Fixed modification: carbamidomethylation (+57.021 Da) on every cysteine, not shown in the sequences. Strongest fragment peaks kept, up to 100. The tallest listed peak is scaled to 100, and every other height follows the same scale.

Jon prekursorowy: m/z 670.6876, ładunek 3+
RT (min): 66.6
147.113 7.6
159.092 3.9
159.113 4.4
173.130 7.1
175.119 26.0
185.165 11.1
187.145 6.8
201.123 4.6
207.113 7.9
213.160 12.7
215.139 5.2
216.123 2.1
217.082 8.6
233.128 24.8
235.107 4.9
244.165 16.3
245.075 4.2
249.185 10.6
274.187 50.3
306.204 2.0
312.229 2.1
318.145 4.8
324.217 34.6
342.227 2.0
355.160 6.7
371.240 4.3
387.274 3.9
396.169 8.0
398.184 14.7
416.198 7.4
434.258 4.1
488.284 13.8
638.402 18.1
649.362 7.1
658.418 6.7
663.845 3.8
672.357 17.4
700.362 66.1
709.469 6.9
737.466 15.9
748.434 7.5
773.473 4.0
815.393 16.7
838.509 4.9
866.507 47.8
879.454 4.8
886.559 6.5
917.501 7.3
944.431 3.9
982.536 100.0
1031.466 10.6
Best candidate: TIRPGLVELSEDPDVDVR
Chance of being right: 99%
Modifications: none
Intensity explained: 51%
Cleavages seen: 12 of 17
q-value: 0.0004
Observed mass: 2009.041 Da
Stretches of unproven order: T1-I2, P4-L6, P13-D14, V15-D16
Peak identities:
173.130 → int. LS-CO
175.119 → y1
185.165 → int. LV-CO
187.145 → a2
201.123 → int. LS
213.160 → int. LV
215.139 → b2
217.082 → int. SE
245.075 → int. ED
274.187 → y2
371.240 → b3
488.284 → y4
638.402 → b6
700.362 → y6
709.469 → a7
737.466 → b7
815.393 → y7
838.509 → a8
866.507 → b8
944.431 → y8
1031.466 → y9

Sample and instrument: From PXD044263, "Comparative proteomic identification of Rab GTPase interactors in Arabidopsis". Organism of origin: Arabidopsis thaliana. Conditions of this sample: strain: Col-0; material: roots; treatment: naphthyl acetic acid; dose: 5 µM; time: 3 days after treatment (17 days growth); medium: 0.3x Murashige and Skoog, 1% sucrose, liquid; extract: anti-GFP co-immunoprecipitation of crosslinked microsomes. Enzyme: trypsin. What were the spectra measured on? Q Exactive.